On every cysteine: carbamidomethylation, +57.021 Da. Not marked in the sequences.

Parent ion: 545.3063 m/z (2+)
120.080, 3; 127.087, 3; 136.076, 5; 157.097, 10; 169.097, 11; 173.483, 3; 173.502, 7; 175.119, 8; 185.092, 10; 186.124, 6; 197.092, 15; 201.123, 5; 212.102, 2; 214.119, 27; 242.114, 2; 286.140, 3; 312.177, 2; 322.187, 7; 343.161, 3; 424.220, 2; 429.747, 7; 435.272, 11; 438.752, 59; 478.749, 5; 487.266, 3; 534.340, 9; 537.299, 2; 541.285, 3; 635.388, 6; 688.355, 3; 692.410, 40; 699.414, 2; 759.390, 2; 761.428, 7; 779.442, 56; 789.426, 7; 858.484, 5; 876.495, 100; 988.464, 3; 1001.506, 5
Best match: VNPSGTVLFR 99%
Mods: none
Monoisotopic mass: 1088.5978 Da
Share of listed intensity explained: 85%
Cleavages seen: 8 of 9
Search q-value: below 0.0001
Source protein: Alpha-galactosidase A (Gla, P51569)
Position in protein: 407-416
Measured neutral mass: 1088.598 Da
Residues the ladder does not order: V1-N2
Ion assignments:
- 175.12: y1
- 322.19: y2
- 435.27: y3
- 534.34: y4
- 635.39: y5
- 692.41: y6
- 779.44: y7
- 876.50: y8
- 438.75: y8++
- 214.12: b2
- 761.43: y7-H2O
- 858.48: y8-H2O
- 429.75: y8-H2O++
- 197.09: b2-NH3
- 186.12: a2
- 157.10: PS-CO internal
- 185.09: PS internal
- 201.12: TV internal
- 212.10: NP internal
- 242.11: PSG internal
- 343.16: PSGT internal
- 120.08: immonium F

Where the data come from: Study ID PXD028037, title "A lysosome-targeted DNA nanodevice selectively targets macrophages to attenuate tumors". Organism(s): Mus musculus. Proteins were cut into peptides with trypsin. Fragment spectra were generated by HCD and measured on Orbitrap Fusion Lumos.